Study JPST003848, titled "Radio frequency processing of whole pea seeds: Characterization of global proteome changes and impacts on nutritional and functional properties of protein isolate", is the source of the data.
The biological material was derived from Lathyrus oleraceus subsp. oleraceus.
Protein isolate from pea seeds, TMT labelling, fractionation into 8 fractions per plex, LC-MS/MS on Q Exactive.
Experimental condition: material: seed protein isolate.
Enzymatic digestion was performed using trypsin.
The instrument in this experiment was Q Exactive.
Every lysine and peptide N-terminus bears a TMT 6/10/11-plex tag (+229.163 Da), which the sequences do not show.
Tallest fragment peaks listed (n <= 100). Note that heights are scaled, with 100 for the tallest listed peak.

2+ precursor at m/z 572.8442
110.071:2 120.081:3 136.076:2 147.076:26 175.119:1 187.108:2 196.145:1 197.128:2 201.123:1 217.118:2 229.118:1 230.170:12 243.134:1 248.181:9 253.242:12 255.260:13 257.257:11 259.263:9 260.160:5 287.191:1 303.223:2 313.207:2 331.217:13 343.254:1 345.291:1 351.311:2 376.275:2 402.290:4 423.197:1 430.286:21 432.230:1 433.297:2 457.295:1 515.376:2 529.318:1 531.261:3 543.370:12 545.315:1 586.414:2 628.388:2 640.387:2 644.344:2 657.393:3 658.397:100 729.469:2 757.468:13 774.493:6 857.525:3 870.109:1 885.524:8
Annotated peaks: 147.076 y1, 260.160 y2, 331.217 b1, 430.286 b2, 543.370 b3, 658.397 b4, 757.468 b5, 885.524 b6, 243.134 y2-NH3, 640.387 b4-H2O, 303.223 a1, 402.290 a2, 515.376 a3, 729.469 a5, 857.525 a6, 201.123 ID-CO internal, 229.118 ID internal, 230.170 whole tag
Best hit: TVIDVQIQ
Estimated probability: 99%
PTMs: only the fixed ones; Order taken from the database: none